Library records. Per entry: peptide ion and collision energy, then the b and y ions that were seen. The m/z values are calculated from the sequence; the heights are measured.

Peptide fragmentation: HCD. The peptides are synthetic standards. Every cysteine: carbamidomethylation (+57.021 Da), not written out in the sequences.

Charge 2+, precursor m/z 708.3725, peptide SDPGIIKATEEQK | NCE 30
[147.113] 0.03 = y1
[275.171] 0.03 = y2
[357.140] 0.04 = b4
[404.214] 0.01 = y3
[470.225] 0.04 = b5
[530.306] 0.02 = y9++
[558.817] 0.02 = y10++
[583.309] 0.02 = b6
[607.343] 1.00 = y11++
[634.304] 0.02 = y5
[664.856] 0.01 = y12++
[705.341] 0.07 = y6
[833.436] 0.08 = y7
[946.520] 0.11 = y8
[1116.626] 0.02 = y10
[1141.573] 0.02 = b11
[1213.679] 0.02 = y11

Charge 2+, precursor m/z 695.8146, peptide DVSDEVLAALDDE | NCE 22
[148.060] 0.49 = y1
[215.103] 0.16 = b2
[263.087] 0.68 = y2
[302.135] 0.04 = b3
[378.114] 0.72 = y3
[417.162] 0.07 = b4
[491.198] 0.94 = y4
[546.204] 0.33 = b5
[562.235] 1.00 = y5
[633.273] 0.76 = y6
[645.273] 0.74 = b6
[746.357] 0.67 = y7
[758.357] 0.58 = b7
[829.394] 0.83 = b8
[845.425] 0.09 = y8
[900.431] 0.93 = b9
[1013.515] 0.32 = b10
[1128.542] 0.04 = b11
[1176.527] 0.05 = y11
[1243.569] 0.03 = b12

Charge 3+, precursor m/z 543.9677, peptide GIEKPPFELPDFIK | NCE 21
[147.113] 0.01 = y1
[171.113] 0.27 = b2
[300.155] 0.02 = b3
[310.176] 0.16 = y5++
[311.682] 0.09 = b6++
[366.718] 0.07 = y6++
[385.216] 0.01 = b7++
[407.265] 0.02 = y3
[449.737] 0.10 = b8++
[506.279] 0.04 = b9++
[522.292] 0.01 = y4
[525.303] 0.04 = b5
[601.826] 0.31 = y10++
[619.345] 0.44 = y5
[665.874] 0.13 = y11++
[730.395] 1.00 = y12++
[732.429] 0.09 = y6
[769.424] 0.03 = b7
[861.472] 0.07 = y7
[898.467] 0.17 = b8
[1011.551] 0.03 = b9
[1202.646] 0.03 = y10

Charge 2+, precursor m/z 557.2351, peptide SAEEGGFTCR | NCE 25
[159.076] 0.57 = b2
[175.119] 0.05 = y1
[288.119] 0.39 = b3
[335.150] 0.12 = y2
[349.158] 0.09 = y6++
[413.679] 0.02 = y7++
[417.162] 0.19 = b4
[436.197] 0.38 = y3
[478.201] 0.22 = y8++
[513.719] 0.06 = y9++
[531.205] 0.02 = b6
[583.266] 0.16 = y4
[640.287] 0.30 = y5
[678.273] 0.02 = b7
[697.309] 1.00 = y6
[826.351] 0.62 = y7
[955.394] 0.29 = y8

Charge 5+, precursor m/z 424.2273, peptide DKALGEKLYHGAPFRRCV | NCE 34
[118.086] 0.15 = y1
[244.129] 0.12 = b2
[278.117] 0.02 = y2
[315.166] 0.20 = b3
[367.191] 0.29 = y9+++
[369.197] 0.03 = y5++
[385.877] 0.07 = b10+++
[404.884] 0.03 = b11+++
[417.724] 0.34 = y6++
[421.545] 0.08 = y10+++
[428.250] 0.16 = b4
[428.563] 0.01 = b12+++
[434.218] 0.04 = y3
[453.242] 0.12 = y7++
[459.240] 0.10 = y11+++
[481.753] 1.00 = y8++
[485.272] 0.06 = b5
[501.938] 0.19 = y12+++
[509.782] 0.03 = b9++
[544.952] 0.02 = y13+++
[550.283] 0.51 = y9++
[563.960] 0.36 = y14+++
[578.311] 0.04 = b10++
[601.654] 0.07 = y15+++
[614.314] 0.03 = b6
[625.333] 0.02 = y16+++
[631.814] 0.56 = y10++
[688.356] 0.42 = y11++
[742.409] 0.02 = b7
[752.404] 0.10 = y12++
[845.436] 0.03 = y14++

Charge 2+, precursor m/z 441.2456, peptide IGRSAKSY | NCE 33
[171.113] 0.05 = b2
[182.081] 0.61 = y1
[269.113] 0.46 = y2
[307.193] 0.20 = b6++
[327.214] 0.08 = b3
[350.709] 0.56 = b7++
[356.193] 0.02 = y6++
[384.704] 0.03 = y7++
[397.208] 0.05 = y3
[414.246] 0.07 = b4
[485.283] 0.21 = b5
[613.378] 1.00 = b6
[700.410] 0.08 = b7
[768.400] 0.23 = y7

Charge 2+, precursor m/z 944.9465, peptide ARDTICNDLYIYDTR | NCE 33
[175.119] 0.09 = y1
[228.146] 0.02 = b2
[276.167] 1.00 = y2
[343.172] 0.06 = b3
[391.194] 0.02 = y3
[444.220] 0.02 = b4
[554.257] 0.03 = y4
[557.304] 0.01 = b5
[667.341] 0.02 = y5
[830.404] 0.04 = y6
[831.378] 0.04 = b7
[943.488] 0.14 = y7
[946.405] 0.21 = b8
[1058.515] 0.02 = y8
[1059.489] 0.05 = b9
[1172.558] 0.03 = y9
[1222.552] 0.04 = b10
[1332.589] 0.06 = y10
[1335.636] 0.04 = b11
[1445.673] 0.02 = y11
[1546.721] 0.03 = y12
[1613.726] 0.32 = b13
[1661.748] 0.03 = y13

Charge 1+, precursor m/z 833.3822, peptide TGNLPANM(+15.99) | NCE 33
[159.076] 0.02 = b2
[166.053] 0.03 = y1
[273.119] 0.27 = b3
[280.096] 0.34 = y2
[351.133] 0.07 = y3
[386.203] 0.06 = b4
[448.186] 1.00 = y4
[483.256] 0.03 = b5
[554.293] 0.02 = b6
[561.270] 0.08 = y5

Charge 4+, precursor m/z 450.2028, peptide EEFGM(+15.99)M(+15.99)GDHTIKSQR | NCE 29
[175.119] 0.11 = y1
[259.092] 0.09 = b2
[259.656] 0.03 = y4++
[290.503] 0.03 = y7+++
[303.178] 0.02 = y2
[347.853] 0.08 = y9+++
[366.722] 0.16 = y6++
[390.210] 0.30 = y3
[396.865] 0.18 = y10+++
[435.251] 0.40 = y7++
[445.876] 0.38 = y11+++
[464.883] 0.88 = y12+++
[492.765] 0.08 = y8++
[513.906] 0.75 = y13+++
[518.305] 0.31 = y4
[521.275] 0.57 = y9++
[594.793] 1.00 = y10++
[631.389] 0.14 = y5
[668.311] 0.10 = y11++
[696.822] 0.35 = y12++
[732.436] 0.11 = y6
[869.495] 0.03 = y7

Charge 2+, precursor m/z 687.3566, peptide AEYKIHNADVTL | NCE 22
[132.102] 0.03 = y1
[201.087] 0.10 = b2
[233.150] 0.38 = y2
[332.218] 0.06 = y3
[364.150] 0.05 = b3
[464.238] 0.03 = b8++
[492.245] 0.02 = b4
[521.751] 0.31 = b9++
[571.285] 0.91 = b10++
[587.317] 0.21 = y10++
[605.329] 0.09 = b5
[621.809] 1.00 = b11++
[632.325] 0.08 = y6
[742.388] 0.14 = b6
[769.384] 0.09 = y7
[856.431] 0.06 = b7
[882.468] 0.05 = y8
[927.468] 0.08 = b8
[1010.563] 0.04 = y9
[1042.495] 0.19 = b9
[1141.564] 0.37 = b10
[1173.626] 0.06 = y10